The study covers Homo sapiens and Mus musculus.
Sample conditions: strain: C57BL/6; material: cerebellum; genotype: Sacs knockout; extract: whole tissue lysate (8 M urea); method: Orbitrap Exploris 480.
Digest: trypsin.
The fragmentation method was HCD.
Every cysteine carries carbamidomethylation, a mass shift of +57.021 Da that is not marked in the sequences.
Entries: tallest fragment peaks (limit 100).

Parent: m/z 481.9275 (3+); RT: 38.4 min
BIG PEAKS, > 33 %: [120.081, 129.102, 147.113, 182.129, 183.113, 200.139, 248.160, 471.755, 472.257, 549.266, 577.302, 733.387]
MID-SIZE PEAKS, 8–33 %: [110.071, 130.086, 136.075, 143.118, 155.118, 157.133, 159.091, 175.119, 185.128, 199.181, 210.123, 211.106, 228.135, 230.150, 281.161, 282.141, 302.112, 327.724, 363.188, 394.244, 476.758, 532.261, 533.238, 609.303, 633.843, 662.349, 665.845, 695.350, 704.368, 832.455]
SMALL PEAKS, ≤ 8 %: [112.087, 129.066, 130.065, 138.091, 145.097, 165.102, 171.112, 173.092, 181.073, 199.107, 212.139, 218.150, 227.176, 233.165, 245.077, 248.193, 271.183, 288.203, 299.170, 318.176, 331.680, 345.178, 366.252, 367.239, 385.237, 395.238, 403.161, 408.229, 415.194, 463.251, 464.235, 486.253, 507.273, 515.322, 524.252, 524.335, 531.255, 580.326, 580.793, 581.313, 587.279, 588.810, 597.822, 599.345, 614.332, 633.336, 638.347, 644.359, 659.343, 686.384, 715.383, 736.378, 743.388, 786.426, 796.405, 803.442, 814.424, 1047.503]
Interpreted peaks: 112.087 [imm. R-NH3], 175.119 [y1], 199.181 [a2], 227.176 [b2], 271.183 [y4²⁺], 327.724 [y5²⁺], 385.237 [y6²⁺], 507.273 [y8²⁺], 524.335 [y4-NH3], 577.302 [y10-CH4SO²⁺], 580.793 [y9²⁺], 609.303 [y10²⁺], 633.843 [y11-CH4SO²⁺], 665.845 [y11²⁺]
Interpretation: LLGM(ox)EDDIPLRR (high)
Calculated mass: 1442.7551 Da | Matched intensity: 14% | Residues whose order the peaks leave open: E5-D6, P9-R11
Another precursor seems to contribute: QVALWDTK/2 at m/z 480.76, with 147.113 [y1], 228.135 [b2], 248.160 [y2], 299.170 [b3], 363.188 [y3], 549.266 [y4], 662.349 [y5], 733.387 [y6], 832.455 [y7]